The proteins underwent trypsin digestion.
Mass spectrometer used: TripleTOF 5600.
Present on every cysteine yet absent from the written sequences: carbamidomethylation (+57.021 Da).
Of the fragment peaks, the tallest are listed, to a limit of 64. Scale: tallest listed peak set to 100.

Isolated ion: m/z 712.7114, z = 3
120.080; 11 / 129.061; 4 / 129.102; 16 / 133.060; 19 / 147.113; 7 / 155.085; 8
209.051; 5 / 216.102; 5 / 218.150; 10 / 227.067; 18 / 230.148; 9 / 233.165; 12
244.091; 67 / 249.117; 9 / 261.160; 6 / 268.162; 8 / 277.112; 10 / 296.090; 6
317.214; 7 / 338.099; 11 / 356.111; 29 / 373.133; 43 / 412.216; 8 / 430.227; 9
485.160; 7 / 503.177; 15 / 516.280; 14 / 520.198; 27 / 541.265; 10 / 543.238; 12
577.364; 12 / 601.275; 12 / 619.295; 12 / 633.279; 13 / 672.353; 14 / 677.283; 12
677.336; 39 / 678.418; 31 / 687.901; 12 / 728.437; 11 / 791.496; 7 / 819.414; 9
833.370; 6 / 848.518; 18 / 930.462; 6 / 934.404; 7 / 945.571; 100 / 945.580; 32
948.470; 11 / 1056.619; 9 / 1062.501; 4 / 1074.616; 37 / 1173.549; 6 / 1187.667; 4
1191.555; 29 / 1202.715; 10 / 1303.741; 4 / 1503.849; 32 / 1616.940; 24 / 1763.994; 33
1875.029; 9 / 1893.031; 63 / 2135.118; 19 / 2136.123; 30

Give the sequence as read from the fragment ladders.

With a charge of 3+, the precursor at m/z 712.7114 amounts to 2135.112 Da as a neutral molecule.

y ions in order from the C-terminus, measured from water plus a proton (19.018):
y1 147.113: +128.095 = K
y2 218.150: +71.037 = A
y3 317.214: +99.064 = V
y5 577.364: +260.150 = maybe F + L/I; order not shown
y6 678.418: +101.054 = T
y7 791.496: +113.078 = L/I
y8 848.518: +57.022 = G
y9 945.580: +97.062 = P
y10 1074.616: +129.036 = E
y11 1202.715: +128.099 = K
y(n) 1503.849: +301.134 = an open gap
y(n) 1616.940: +113.091 = L/I
y(n) 1763.994: +147.054 = F
y(n) 1893.031: +129.037 = E
Going from the last y ion to the whole peptide (MH+): 243.09 = maybe D + Q, or E + N, or G + W; order not shown

Starting from a proton (1.007), the b series reads from the N-terminus:
b2 244.091: +243.084 = maybe D + Q, or E + N, or G + W; order not shown
b3 373.133: +129.042 = E
b4 520.198: +147.065 = F
b5 633.279: +113.081 = L/I
b7 833.370: +200.091 = maybe A + E; order not shown
b8 934.404: +101.034 = T
b9 1062.501: +128.097 = K
b10 1191.555: +129.054 = E

Putting the steps together: {243.084}EFL{200.091}TKEPGLT{260.150}VAK. This is not a full sequence. Leu and Ile weigh the same, so both are written L.

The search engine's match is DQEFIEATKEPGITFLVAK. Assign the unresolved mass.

The gap of 243.084 is DQ, calculated 243.086.
The gap of 200.091 is EA, calculated 200.080.
The gap of 260.150 is FL, calculated 260.152.
Calculated mass 2135.115 Da; observed 2135.112 Da.

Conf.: 99%
Marked peaks: 244.091 is b2; 1893.031 is y17; 373.133 is b3; 1074.616 is y10; 1763.994 is y16; 945.580 is y9; 1503.849 is y14; 678.418 is y6; 2136.123 is parent; 1191.555 is b10; 356.111 is b3-NH3; 520.198 is b4; 1616.940 is y15; 227.067 is b2-NH3; 848.518 is y8; 129.102 is y1-H2O; 503.177 is b4-NH3; 516.280 is int(PGITF); 633.279 is b5; 233.165 is int(FI-CO); 577.364 is y5; 687.901 is y13^2; 120.080 is imm(F); 218.150 is y2; 1202.715 is y11; 230.148 is int(TK); 430.227 is int(EATK); 1056.619 is y10-H2O; 1875.029 is y17-H2O; 412.216 is int(KEPG); 934.404 is b8; 147.113 is y1; 317.214 is y3; 791.496 is y7; 261.160 is int(FI); 833.370 is b7; 1173.549 is b10-H2O; 216.102 is a2; 1303.741 is y12; 1062.501 is b9